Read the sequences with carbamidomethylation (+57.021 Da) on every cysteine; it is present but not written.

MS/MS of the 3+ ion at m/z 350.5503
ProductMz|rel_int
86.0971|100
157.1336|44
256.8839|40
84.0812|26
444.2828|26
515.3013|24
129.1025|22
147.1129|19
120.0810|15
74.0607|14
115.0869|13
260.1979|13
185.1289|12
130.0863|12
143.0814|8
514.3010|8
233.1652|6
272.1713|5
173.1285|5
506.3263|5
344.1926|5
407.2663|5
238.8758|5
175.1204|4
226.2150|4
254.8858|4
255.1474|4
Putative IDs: {"KQSVTVFLK": "confident, 99%"}
PTMs: none | Monoisotopic mass: 1048.6281 Da | Precursor error: +0.9 ppm | Explained intensity: 53%
Explained peaks: imm(L/I) (86.10), imm(K-NH3) (84.08), y1-H2O (129.10), y1 (147.11), b2-H2O++ (120.08), y1++ (74.06), y2 (260.20), y1-NH3 (130.09), y4 (506.33), b3 (344.19), y3 (407.27)

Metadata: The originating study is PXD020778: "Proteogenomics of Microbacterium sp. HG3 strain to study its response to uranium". The sample was obtained from Microbacterium sp. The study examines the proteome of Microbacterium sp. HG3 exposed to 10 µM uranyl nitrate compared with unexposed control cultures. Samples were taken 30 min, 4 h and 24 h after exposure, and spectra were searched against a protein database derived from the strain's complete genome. The sample: strain: HG3. Protease: trypsin. Data acquired on Q Exactive HF.